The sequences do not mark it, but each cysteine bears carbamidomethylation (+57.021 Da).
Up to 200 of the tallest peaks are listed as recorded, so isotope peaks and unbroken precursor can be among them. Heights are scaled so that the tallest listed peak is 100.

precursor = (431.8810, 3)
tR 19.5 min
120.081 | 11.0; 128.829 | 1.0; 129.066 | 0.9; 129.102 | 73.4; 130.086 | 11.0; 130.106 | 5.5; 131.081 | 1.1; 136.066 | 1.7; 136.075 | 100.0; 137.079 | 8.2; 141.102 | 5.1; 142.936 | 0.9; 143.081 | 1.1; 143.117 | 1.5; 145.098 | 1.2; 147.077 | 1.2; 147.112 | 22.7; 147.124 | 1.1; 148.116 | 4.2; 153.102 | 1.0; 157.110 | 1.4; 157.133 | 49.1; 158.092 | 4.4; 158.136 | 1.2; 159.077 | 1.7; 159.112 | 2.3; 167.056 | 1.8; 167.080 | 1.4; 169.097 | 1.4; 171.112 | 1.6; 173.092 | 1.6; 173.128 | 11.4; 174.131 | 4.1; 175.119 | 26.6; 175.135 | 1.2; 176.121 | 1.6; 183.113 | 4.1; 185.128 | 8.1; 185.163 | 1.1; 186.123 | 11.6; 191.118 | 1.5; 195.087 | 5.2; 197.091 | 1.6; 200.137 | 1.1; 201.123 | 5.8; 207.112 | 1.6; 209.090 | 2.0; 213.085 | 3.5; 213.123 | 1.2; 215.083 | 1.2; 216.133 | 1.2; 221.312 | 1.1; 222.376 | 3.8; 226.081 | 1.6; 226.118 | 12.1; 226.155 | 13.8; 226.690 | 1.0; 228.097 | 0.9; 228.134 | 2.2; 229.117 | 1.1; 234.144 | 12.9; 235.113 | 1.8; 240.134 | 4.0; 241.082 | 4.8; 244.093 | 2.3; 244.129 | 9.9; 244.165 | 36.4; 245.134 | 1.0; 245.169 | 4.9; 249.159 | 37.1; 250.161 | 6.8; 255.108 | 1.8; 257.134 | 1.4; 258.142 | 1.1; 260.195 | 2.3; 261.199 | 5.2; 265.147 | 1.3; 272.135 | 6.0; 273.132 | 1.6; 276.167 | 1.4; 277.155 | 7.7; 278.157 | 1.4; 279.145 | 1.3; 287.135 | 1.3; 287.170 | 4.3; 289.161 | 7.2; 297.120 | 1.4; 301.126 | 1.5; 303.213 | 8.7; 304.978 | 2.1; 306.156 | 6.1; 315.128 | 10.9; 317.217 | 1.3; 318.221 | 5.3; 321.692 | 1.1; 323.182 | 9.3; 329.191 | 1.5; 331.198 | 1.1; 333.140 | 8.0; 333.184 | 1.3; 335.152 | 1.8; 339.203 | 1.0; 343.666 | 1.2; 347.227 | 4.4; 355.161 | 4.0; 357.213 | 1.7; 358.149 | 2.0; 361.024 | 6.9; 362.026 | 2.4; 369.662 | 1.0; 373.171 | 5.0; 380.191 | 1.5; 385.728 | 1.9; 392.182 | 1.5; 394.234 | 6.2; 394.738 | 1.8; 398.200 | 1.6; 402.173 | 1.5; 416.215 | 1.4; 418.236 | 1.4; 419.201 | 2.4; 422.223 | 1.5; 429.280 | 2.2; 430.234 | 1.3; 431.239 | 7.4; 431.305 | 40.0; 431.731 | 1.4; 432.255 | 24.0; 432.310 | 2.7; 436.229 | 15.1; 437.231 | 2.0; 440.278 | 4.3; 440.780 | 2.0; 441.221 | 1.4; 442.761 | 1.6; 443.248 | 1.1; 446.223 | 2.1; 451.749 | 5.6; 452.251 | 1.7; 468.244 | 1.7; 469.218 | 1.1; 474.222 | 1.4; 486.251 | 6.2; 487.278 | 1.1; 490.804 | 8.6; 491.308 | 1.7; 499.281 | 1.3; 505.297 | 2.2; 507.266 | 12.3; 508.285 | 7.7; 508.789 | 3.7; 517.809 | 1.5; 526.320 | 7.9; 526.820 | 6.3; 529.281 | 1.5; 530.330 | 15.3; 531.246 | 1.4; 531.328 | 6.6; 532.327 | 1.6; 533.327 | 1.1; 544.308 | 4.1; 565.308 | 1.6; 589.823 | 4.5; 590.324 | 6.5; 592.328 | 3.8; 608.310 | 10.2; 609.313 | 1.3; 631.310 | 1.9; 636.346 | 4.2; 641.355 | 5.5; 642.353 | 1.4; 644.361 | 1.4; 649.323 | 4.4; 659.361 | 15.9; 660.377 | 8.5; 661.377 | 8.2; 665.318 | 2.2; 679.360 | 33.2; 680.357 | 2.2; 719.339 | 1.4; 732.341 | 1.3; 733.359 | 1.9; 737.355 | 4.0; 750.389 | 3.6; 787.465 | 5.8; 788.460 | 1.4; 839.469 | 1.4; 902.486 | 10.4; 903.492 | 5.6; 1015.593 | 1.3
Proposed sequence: KGHYAETAFNR
Probability correct: 99%
Modified residues: none
Chemical formula: C57H84N18O17
Theoretical neutral mass: 1292.6262 Da
Explained intensity: 23%
Taxon: Mus musculus
Precursor neutral mass: 1292.621 Da
Labelled peaks: y1 175.119; y2 289.161; y3 436.229; y4 507.266; y5 608.310; y6 737.355; b2 186.123; b3 323.182; b5^2 279.145; b6^2 343.666; y1-18 157.110; y1-17 158.092; y2-17 272.135; y3-17 419.201; y6-18 719.339; b2-17 169.097; b3-17 306.156; b4-17 469.218; b4-17^2 235.113; b6-17^2 335.152; int. GHY 358.149; int. AETA 373.171; imm(F) 120.081; imm(Y) 136.075; imm(Y) 13C 137.079; y1 13C 176.121; y3 13C 437.231; y5 13C 609.313

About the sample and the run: Material from Mus musculus was analysed. The sample: material: male germ cells; fraction: fraction 3. Digest: trypsin. Instrument: Q Exactive HF, HCD.